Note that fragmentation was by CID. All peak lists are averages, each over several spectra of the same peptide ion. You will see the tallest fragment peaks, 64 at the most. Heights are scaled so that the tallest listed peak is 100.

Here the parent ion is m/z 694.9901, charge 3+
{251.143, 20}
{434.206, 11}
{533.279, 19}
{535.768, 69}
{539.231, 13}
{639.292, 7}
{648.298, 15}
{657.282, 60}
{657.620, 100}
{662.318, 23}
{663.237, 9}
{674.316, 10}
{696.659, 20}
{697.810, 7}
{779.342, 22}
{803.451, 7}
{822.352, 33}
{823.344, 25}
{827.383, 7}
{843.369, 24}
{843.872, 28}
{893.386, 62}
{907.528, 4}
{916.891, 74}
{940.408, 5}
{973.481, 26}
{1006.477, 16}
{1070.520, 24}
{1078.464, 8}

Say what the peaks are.
mz,ion
251.143,b_2
434.206,y_3
533.279,y_4
539.231,b_8²⁺
639.292,y_10-NH3²⁺
657.282,y_15³⁺
657.620,y_15³⁺ M+1
662.318,y_5
674.316,b_5
822.352,y_6
823.344,y_6 M+1
843.369,y_13²⁺
843.872,y_13²⁺ M+1
893.386,y_7
916.891,y_14²⁺
1006.477,y_8

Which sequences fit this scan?
IHFEFDKC(+57.02)IAC(+57.02)EVC(+57.02)VR, probability 0.99